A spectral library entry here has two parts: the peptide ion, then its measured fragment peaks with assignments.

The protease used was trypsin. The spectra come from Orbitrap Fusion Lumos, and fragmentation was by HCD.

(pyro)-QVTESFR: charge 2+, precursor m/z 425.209
mass=322.19;height=100 y2
mass=552.24;height=36
mass=665.32;height=30
mass=169.13;height=24
mass=197.13;height=19
mass=437.21;height=18
mass=175.12;height=16 y1
mass=325.81;height=15
mass=776.36;height=10
mass=343.82;height=10
mass=305.16;height=9 y2-NH3
mass=120.08;height=7 imm F
mass=352.81;height=6
mass=309.81;height=6
mass=323.84;height=5
mass=336.80;height=4
mass=158.09;height=4 y1-NH3
mass=417.80;height=4
mass=229.00;height=3
mass=291.80;height=3
mass=383.80;height=3
mass=637.32;height=3
mass=141.14;height=3
mass=225.12;height=3
mass=247.01;height=3
mass=415.80;height=3
mass=129.10;height=3
mass=738.37;height=3 y6
mass=190.10;height=3
mass=562.22;height=2
mass=136.08;height=2
mass=344.14;height=2
mass=147.22;height=2
mass=201.12;height=2
mass=126.13;height=2
mass=112.09;height=2 imm R-NH3
mass=110.07;height=2
mass=352.86;height=2
mass=149.02;height=2
mass=535.22;height=2
Match probability: 90%

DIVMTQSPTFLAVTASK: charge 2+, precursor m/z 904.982
mass=229.12;height=100 b2
mass=136.08;height=95
mass=201.12;height=75 a2
mass=328.19;height=65 b3
mass=1034.59;height=47 y10
mass=1136.55;height=43
mass=912.46;height=39
mass=1121.62;height=39 y11
mass=393.23;height=38
mass=1249.65;height=35
mass=841.42;height=32
mass=406.23;height=28 y4
mass=110.07;height=28
mass=576.34;height=23 y6
mass=1049.52;height=20
mass=308.13;height=19
mass=1362.72;height=18
mass=530.30;height=17 int. PTFLA
mass=1350.74;height=17 y13
mass=225.10;height=15
mass=505.30;height=15 y5
mass=678.36;height=15
mass=1232.64;height=15 y12-NH3
mass=175.12;height=13
mass=230.12;height=13 int. TQ
mass=617.34;height=13
mass=689.43;height=13 y7
mass=234.15;height=12 y2
mass=1589.85;height=11
mass=629.37;height=11
mass=305.18;height=9 y3
mass=203.12;height=9
mass=452.23;height=9
mass=546.29;height=9
mass=314.15;height=9
mass=1475.79;height=9
mass=233.10;height=9 int. MT
mass=1476.82;height=9
mass=293.12;height=8
mass=437.17;height=8
Match probability: 99%

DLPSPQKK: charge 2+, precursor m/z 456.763
mass=201.12;height=100 a2
mass=684.41;height=63 y6
mass=500.32;height=53 y4
mass=342.71;height=46 y6^2
mass=587.35;height=23 y5
mass=185.09;height=14 int. PS
mass=354.21;height=14 int. PQK
mass=110.07;height=13
mass=157.10;height=12 int. PS-CO
mass=226.12;height=11 int. PQ
mass=129.10;height=9 y1-H2O
mass=597.34;height=9
mass=354.81;height=8
mass=666.40;height=8 y6-H2O
mass=147.11;height=7 y1
mass=229.12;height=7 b2
mass=275.21;height=6 y2
mass=411.81;height=6
mass=333.70;height=5 y6-H2O^2
mass=538.30;height=5 int. PSPQK
mass=413.79;height=5
mass=284.17;height=5
mass=336.80;height=5
mass=410.20;height=5 int. PSPQ
mass=183.11;height=4
mass=136.08;height=4
mass=569.34;height=4 y5-H2O
mass=130.09;height=3 y1-NH3
mass=175.12;height=3
mass=366.83;height=3
mass=163.04;height=3
mass=429.04;height=3
mass=266.16;height=3
mass=310.15;height=3
mass=352.82;height=3
mass=556.31;height=3
mass=286.15;height=3
mass=441.25;height=3 int. SPQK
mass=156.08;height=3
mass=383.80;height=3
Match probability: 99%